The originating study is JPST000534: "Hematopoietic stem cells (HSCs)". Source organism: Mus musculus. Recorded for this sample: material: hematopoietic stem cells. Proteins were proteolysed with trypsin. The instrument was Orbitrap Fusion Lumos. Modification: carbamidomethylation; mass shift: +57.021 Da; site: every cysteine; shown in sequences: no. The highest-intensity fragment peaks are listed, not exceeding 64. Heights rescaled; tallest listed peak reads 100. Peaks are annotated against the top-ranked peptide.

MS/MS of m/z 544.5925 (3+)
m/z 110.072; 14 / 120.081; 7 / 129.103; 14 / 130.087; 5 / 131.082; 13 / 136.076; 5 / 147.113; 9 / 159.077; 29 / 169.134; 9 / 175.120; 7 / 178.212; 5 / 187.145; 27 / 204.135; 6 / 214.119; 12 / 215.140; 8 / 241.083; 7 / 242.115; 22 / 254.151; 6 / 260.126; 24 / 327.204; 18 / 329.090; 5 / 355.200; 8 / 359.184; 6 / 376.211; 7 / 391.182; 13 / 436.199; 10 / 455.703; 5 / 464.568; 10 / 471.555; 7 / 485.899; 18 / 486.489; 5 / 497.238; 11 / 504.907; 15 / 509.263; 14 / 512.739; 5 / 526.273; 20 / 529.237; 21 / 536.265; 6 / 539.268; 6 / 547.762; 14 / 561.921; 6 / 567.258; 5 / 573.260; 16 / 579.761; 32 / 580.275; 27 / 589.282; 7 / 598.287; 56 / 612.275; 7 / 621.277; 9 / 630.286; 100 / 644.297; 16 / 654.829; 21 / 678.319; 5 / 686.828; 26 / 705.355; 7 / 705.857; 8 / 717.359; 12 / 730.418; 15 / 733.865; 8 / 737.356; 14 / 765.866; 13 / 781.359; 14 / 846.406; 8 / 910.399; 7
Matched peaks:
175.12 → y1
436.20 → y3
573.26 → y4
644.30 → y5
781.36 → y6
391.18 → y6++
910.40 → y7
455.70 → y7++
529.24 → y8++
579.76 → y9++
630.29 → y10++
686.83 → y11++
737.36 → y12++
765.87 → y13++
159.08 → b2
260.13 → b3
509.26 → y4-CH4SO
717.36 → y6-CH4SO
359.18 → y6-CH4SO++
846.41 → y7-CH4SO
497.24 → y8-CH4SO++
547.76 → y9-CH4SO++
598.29 → y10-CH4SO++
621.28 → y10-H2O++
654.83 → y11-CH4SO++
678.32 → y11-NH3++
705.36 → y12-CH4SO++
733.87 → y13-CH4SO++
242.12 → b3-H2O
355.20 → b4-H2O
131.08 → a2
187.15 → int. TI-CO
215.14 → int. TI
110.07 → immonium H
120.08 → immonium F
705.86 → y12-CH4SO++ 13C
Leading candidate: TGTITTFEHAHNM(+15.99)R [very high, 99%]
Modified residues: oxidation on M13
Elemental formula: C68H106N22O23S
Measured neutral mass: 1630.756 Da
Order not shown by the fragments: N12-M13